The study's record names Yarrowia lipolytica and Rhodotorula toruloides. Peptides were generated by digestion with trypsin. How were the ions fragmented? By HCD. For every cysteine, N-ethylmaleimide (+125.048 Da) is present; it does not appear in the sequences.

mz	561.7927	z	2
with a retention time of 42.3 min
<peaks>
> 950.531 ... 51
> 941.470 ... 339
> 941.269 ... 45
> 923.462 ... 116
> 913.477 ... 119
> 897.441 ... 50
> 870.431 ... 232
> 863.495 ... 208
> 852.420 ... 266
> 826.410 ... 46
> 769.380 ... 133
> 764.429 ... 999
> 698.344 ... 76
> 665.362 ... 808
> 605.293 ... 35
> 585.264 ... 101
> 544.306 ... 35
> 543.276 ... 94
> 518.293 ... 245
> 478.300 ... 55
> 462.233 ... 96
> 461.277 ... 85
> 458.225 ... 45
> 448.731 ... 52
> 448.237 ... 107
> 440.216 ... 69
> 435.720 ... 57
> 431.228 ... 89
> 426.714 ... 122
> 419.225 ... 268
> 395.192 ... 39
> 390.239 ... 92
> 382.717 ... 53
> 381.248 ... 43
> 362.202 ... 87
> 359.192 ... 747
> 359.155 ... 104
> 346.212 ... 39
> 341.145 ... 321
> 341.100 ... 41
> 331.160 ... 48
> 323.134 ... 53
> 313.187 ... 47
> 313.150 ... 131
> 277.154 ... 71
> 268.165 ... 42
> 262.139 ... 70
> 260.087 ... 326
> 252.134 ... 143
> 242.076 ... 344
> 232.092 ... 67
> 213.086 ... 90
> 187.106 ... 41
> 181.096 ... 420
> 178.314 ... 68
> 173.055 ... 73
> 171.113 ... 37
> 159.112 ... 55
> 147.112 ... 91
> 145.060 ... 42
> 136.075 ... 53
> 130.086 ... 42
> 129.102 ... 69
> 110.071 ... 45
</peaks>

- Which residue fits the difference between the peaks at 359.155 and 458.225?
  Difference 99.070, in line with valine (V) (residue mass 99.068).

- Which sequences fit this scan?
  DGSVVFVGSQK
Reliability: confident, 99%
Competing matches: nothing close

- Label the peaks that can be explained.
  147.112 = y1, 362.202 = y3, 419.225 = y4, 518.293 = y5, 665.362 = y6, 764.429 = y7, 382.717 = y7 2+, 863.495 = y8, 950.531 = y9, 173.055 = b2, 260.087 = b3, 359.155 = b4, 458.225 = b5, 605.293 = b6, 129.102 = y1-H2O, 130.086 = y1-NH3, 242.076 = b3-H2O, 341.145 = b4-H2O, 440.216 = b5-H2O, 145.060 = a2, 232.092 = a3, 331.160 = a4, 159.112 = int. SV-CO, 187.106 = int. SV, 346.212 = int. VVF

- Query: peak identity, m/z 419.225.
  At m/z 419.225 the ion is y4, which denotes the last 4 residues (GSQK), charge 1+.

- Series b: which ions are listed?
  b2, b3, b4, b5 and b6.

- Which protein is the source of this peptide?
  WD40-repeat-containing domain protein (AAT19DRAFT_14438, A0A2T0ABP8, Rhodotorula toruloides), residues 434 to 444 (not unique: other genes encoding it, 1).